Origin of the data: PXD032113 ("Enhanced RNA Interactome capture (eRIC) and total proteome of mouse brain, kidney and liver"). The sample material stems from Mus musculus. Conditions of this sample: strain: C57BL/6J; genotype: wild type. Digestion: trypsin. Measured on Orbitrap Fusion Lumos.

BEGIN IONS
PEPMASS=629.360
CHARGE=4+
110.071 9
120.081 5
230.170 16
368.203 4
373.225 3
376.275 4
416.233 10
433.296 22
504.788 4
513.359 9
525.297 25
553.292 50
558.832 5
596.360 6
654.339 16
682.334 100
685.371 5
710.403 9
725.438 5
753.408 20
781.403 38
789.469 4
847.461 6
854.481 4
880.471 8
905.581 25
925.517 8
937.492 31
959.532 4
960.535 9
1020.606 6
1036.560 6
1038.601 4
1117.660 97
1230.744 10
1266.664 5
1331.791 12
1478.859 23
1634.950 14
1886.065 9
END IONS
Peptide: [TMT6plex]-EGHEVVGVFTIPDK[TMT6plex]DGK[TMT6plex]
Match probability: 0.99
Lower-ranked matches: none
Modifications: a TMT 6/10/11-plex tag on the N-terminus, a TMT 6/10/11-plex tag on K14 and a TMT 6/10/11-plex tag on K17
Chemical formula: C105[13C]12H187N24[15N]3O33
Backbone bonds with an ion: 14 of 16
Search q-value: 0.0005
Protein match: Cytosolic 10-formyltetrahydrofolate dehydrogenase (Aldh1l1, Q8R0Y6)
Neutral mass: 2513.411 Da
Order not fixed by the main ion series: E1-G2, K14-D15
Peak annotations: 376.28: y1, 433.30: y2, 905.58: y4, 1020.61: y5, 1117.66: y6, 373.23: y6^3, 1230.74: y7, 1331.79: y8, 1478.86: y9, 789.47: y10^2, 1634.95: y11, 416.23: b2, 553.29: b3, 682.33: b4, 781.40: b5, 880.47: b6, 937.49: b7, 1036.56: b8, 1266.66: b10-H2O, 525.30: a3, 654.34: a4, 753.41: a5, 685.37: int. PDK[TMT6plex]D, 110.07: Imm-H, 120.08: Imm-F, 230.17: whole tag